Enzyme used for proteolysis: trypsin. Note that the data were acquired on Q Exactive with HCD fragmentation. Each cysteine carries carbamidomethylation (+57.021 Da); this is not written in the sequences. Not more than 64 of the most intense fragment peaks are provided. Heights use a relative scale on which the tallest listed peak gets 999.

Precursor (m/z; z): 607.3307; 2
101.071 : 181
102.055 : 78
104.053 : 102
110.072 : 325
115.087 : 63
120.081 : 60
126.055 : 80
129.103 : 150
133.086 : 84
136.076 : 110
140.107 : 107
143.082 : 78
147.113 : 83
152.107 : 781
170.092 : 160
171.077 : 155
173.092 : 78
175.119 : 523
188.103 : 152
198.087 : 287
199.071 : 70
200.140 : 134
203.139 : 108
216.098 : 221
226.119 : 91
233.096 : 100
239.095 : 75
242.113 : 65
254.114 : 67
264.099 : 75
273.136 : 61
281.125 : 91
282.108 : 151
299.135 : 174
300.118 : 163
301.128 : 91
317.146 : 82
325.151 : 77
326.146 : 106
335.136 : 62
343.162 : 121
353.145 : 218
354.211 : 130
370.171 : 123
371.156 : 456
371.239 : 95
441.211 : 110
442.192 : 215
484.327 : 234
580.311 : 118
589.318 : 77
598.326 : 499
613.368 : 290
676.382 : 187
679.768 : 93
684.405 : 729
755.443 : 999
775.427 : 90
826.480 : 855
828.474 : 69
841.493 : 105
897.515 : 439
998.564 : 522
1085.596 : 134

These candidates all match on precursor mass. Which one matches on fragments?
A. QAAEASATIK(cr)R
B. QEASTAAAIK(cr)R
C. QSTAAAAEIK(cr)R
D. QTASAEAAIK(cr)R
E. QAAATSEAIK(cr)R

Option C. Count of matched b and y ions: 4 for A, 4 for B, 12 for C, 6 for D and 5 for E.

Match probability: 0.99
Fragment annotation: y1 175.119; y2 371.239; y3 484.327; y4 613.368; y5 684.405; y6 755.443; y7 826.480; y8 897.515; y9 998.564; y10 1085.596; b2 216.098; b3 317.146; y2-NH3 354.211; b2-H2O 198.087; b2-NH3 199.071; b3-H2O 299.135; b3-NH3 300.118; b4-H2O 370.171; b4-NH3 371.156; b5-H2O 441.211; b5-NH3 442.192; a1 101.071; a2 188.103; precursor-H2O++ 598.326; internal AA-CO 115.087; internal AA 143.082; internal TA 173.092; internal AAAE 343.162; imm E 102.055